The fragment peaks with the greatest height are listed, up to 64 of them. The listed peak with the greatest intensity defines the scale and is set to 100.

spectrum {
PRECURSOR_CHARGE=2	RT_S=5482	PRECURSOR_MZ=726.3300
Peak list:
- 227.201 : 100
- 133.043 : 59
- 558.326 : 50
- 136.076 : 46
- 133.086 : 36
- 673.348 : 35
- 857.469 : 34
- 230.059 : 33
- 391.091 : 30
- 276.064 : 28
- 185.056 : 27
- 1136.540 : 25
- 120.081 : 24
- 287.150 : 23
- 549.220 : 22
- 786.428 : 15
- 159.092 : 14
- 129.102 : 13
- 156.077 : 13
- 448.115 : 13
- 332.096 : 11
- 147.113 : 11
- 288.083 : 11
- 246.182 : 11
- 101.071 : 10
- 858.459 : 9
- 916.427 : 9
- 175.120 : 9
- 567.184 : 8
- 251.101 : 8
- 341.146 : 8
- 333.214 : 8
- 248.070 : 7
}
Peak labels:
147.113 y1 +K
246.182 y2 +V
333.214 y3 +S
558.326 y6 +GPA
673.348 y7 +D
786.428 y8 +I
857.469 y9 +A
276.064 b2 +C(cam)D
391.091 b3 +D
448.115 b4 +G
129.102 y1-H2O
133.043 a1
248.070 a2
288.083 internal DDG
341.146 internal DGPA
120.081 imm. F
Best candidate: C(cam)DDGFAIDGPASVK
Match confidence: 99%
Calculated mass: 1450.6398 Da | Precursor error: +3.9 ppm | Intensity explained: 47% | Bonds covered: 10 of 13 | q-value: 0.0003 | Protein's organism: Canis lupus | Precursor neutral mass: 1450.645 Da | Order taken from the database: C1-D2, G9-A11

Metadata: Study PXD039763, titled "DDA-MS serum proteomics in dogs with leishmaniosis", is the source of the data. Taxon: Canis lupus familiaris. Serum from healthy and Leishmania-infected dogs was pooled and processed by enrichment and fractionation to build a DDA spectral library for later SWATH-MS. Pooled serum digested with trypsin, optionally ProteoMiner-enriched or SCX-fractionated (100, 200, 400 mM NH4HCO3); iRT peptides added; nanoLC 120 min gradient, Q Exactive Plus DDA Top10. Sample details: material: serum; extract: SCX elution 100 mM NH4HCO3. The proteins underwent trypsin digestion.